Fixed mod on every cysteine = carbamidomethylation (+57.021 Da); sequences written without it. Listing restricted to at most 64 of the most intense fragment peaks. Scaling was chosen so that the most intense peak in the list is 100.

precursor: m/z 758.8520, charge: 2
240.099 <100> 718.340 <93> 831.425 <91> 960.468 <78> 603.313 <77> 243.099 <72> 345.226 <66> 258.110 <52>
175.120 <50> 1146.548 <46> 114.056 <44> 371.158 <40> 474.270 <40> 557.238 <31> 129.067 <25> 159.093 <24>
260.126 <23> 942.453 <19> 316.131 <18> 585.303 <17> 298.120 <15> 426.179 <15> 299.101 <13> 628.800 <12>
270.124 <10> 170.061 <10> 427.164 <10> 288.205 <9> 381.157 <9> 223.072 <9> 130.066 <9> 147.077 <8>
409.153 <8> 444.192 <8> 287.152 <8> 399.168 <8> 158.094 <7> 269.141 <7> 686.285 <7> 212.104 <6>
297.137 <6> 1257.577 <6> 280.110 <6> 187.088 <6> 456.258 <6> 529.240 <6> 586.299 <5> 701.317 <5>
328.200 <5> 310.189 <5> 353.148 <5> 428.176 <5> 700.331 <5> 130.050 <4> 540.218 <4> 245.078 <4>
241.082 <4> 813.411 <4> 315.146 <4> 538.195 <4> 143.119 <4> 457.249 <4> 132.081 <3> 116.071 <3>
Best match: (+42.01)-AEQWELDEEGIR
Estimated confidence: 99%
Other candidates: none close
Mods: acetylation on the N-terminus
Precursor mass error: +3.5 ppm
Cleavages seen: 11 of 11
From protein: Leucine-rich repeat-containing protein 36 (LRRC36, Q1X8D7)
Position in protein: 2-13
Protein's organism: Homo sapiens
Observed mass: 1515.689 Da
Order not shown by the fragments: none
Ions assigned:
* 175.120 = y1 +R
* 288.205 = y2 +I
* 345.226 = y3 +G
* 474.270 = y4 +E
* 603.313 = y5 +E
* 718.340 = y6 +D
* 831.425 = y7 +L
* 960.468 = y8 +E
* 1146.548 = y9 +W
* 114.056 = b1 +(+42.01)-A
* 243.099 = b2 +E
* 371.158 = b3 +Q
* 557.238 = b4 +W
* 686.285 = b5 +E
* 158.094 = y1-17
* 328.200 = y3-17
* 456.258 = y4-18
* 585.303 = y5-18
* 700.331 = y6-18
* 701.317 = y6-17
* 813.411 = y7-18
* 942.453 = y8-18
* 1257.577 = y10-17
* 628.800 = y10-18^2
* 353.148 = b3-18
* 529.240 = a4
* 240.099 = EQ-18 internal
* 245.078 = DE internal
* 258.110 = EQ internal
* 287.152 = QW-28 internal
* 298.120 = WE-18 internal
* 315.146 = QW internal
* 316.131 = WE internal
* 426.179 = EQW-18 internal
* 444.192 = EQW internal
* 159.093 = imm W

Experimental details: Derived from Homo sapiens. Enzyme: trypsin. The peptide ions were fragmented by HCD.